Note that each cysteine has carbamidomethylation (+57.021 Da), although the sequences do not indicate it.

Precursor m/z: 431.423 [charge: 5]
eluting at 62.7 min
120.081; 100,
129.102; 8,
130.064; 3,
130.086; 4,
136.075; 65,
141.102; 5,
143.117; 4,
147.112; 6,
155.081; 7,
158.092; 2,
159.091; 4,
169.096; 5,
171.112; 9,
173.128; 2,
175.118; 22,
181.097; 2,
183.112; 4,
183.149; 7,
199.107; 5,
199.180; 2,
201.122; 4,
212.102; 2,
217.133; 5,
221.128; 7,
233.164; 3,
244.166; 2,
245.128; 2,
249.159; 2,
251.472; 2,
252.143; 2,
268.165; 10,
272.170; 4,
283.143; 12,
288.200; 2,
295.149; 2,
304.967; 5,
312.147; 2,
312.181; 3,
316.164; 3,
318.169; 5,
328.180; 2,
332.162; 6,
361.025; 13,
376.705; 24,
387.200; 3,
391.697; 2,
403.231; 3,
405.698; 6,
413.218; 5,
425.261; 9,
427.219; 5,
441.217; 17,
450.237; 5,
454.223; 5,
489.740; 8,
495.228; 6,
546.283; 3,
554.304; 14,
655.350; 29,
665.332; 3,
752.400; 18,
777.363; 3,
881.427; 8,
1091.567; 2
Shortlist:
  NKDHPAFAPLYFPTELHR	99%
Calculated monoisotopic mass: 2152.0854 Da | Protein: Heme oxygenase 2 (Hmox2, O70252) | Taxon: Mus musculus | Measured neutral mass: 2152.079 Da | Stretches of unproven order: N1-H4, P5-A6
Interpreted peaks: 120.081: F immonium, 136.075: Y immonium, 141.102: int. PA-CO, 158.092: y(1)-NH3+, 169.096: int. PA, 171.112: int. PT-CO, 175.118: y(1)+, 181.097: int. PT-H2O, 199.107: int. PT, 217.133: int. FP-CO, 245.128: int. FP, 251.472: y(6)+++, 295.149: y(2)-NH3+, 312.181: y(2)+, 316.164: int. PAF, 328.180: y(5)++, 332.162: b(6)++, 376.705: y(6)++, 387.200: int. PAFA, 405.698: b(7)++, 425.261: y(3)+, 441.217: b(8)++, 450.237: y(7)++, 489.740: b(9)++, 495.228: b(4)+, 546.283: b(10)++, 554.304: y(4)+, 655.350: y(5)+, 752.400: y(6)+, 881.427: b(8)+, 1091.567: b(10)+

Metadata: The sample analysed here came from Mus musculus. Recorded for this sample: material: male germ cells; fraction: fraction 4. The digestion used trypsin. Fragmentation was carried out by HCD, with Q Exactive HF as the instrument.